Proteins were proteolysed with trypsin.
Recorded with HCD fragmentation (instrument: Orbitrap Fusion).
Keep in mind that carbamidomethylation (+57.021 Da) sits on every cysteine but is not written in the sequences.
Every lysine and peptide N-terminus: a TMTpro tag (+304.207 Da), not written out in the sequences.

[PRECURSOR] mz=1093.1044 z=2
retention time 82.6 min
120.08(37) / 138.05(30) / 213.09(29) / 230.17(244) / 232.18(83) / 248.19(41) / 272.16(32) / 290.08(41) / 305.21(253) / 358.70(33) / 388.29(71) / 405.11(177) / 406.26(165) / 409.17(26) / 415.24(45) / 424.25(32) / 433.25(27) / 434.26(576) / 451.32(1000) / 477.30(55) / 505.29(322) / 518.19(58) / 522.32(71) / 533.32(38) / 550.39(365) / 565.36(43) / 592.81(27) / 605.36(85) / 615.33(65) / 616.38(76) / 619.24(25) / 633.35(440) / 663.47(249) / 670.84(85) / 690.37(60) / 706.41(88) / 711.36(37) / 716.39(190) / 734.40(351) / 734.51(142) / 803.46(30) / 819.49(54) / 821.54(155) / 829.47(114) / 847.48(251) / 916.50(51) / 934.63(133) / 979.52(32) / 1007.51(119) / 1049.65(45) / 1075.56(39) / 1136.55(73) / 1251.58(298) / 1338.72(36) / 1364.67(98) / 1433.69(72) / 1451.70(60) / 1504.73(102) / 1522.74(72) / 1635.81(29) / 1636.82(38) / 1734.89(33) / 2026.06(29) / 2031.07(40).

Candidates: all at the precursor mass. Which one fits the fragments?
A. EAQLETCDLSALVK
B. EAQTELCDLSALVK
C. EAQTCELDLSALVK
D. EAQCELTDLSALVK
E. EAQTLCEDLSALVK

Answer: E (EAQTLCEDLSALVK).

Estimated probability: 0.99
Explained peaks:
m/z 272.16: int. LSA
m/z 290.08: int. CE
m/z 305.21: tag ion
m/z 405.11: int. CED
m/z 406.26: a1
m/z 434.26: b1
m/z 451.32: y1
m/z 477.30: a2
m/z 505.29: b2
m/z 518.19: int. LCED
m/z 550.39: y2
m/z 605.36: a3
m/z 633.35: b3
m/z 663.47: y3
m/z 706.41: a4
m/z 716.39: b4-18
m/z 734.40: b4
m/z 734.51: y4
m/z 819.49: a5
m/z 821.54: y5
m/z 829.47: b5-18
m/z 847.48: b5
m/z 934.63: y6
m/z 979.52: a6
m/z 1007.51: b6
m/z 1049.65: y7
m/z 1136.55: b7
m/z 1251.58: b8
m/z 1338.72: y9
m/z 1364.67: b9
m/z 1433.69: b10-18
m/z 1451.70: b10
m/z 1504.73: b11-18
m/z 1522.74: b11
m/z 1635.81: b12
m/z 1636.82: b12 13C
m/z 1734.89: b13